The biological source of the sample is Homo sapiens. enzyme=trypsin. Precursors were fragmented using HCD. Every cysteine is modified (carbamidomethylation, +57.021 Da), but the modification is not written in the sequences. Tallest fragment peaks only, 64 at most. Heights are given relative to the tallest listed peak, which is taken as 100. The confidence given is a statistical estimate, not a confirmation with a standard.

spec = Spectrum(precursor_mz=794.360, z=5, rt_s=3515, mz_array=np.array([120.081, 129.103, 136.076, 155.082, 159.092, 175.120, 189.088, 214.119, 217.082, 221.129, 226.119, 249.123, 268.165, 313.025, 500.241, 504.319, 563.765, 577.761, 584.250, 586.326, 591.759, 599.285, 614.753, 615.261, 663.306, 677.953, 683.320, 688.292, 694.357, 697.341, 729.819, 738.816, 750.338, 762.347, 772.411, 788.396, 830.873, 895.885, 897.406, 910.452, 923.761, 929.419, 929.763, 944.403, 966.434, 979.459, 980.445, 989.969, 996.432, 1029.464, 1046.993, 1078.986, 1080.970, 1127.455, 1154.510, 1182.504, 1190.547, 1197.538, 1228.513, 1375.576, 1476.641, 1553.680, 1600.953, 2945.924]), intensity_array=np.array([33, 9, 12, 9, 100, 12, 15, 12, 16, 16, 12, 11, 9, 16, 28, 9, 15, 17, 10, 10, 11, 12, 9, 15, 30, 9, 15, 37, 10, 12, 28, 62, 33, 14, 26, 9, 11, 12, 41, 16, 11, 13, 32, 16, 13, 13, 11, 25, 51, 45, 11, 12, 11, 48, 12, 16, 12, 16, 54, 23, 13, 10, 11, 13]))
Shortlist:
1) SETKFDSGSGWPSFHDVINSEAITFTDDFSYGMHR, probability 90%
Bond coverage: 13 of 34; Measured neutral mass: 3966.764 Da; Residues the ladder does not order: S1-E2, T3-G10, P12-E21, A22-I23, G32-H34
Ion assignments:
- y1, 175.120
- y4, 500.241
- y5, 663.306
- y6, 750.338
- y7, 897.406
- y9, 1127.455
- y10, 1228.513
- y10(2+), 614.753
- y11, 1375.576
- y11(2+), 688.292
- y12, 1476.641
- y12(2+), 738.816
- y14(2+), 830.873
- y24(3+), 929.419
- b2, 217.082
- b10, 996.432
- b11, 1182.504
- b11(2+), 591.759
- b21(2+), 1154.510
- y12-H2O(2+), 729.819
- b18-H2O(2+), 980.445
- b20-H2O(2+), 1080.970
- a2, 189.088
- int(TF-CO), 221.129
- int(TF), 249.123
- int(PSFHD), 584.250
- int(PSFHDV), 683.320
- imm F, 120.081
- imm Y, 136.076
- imm W, 159.092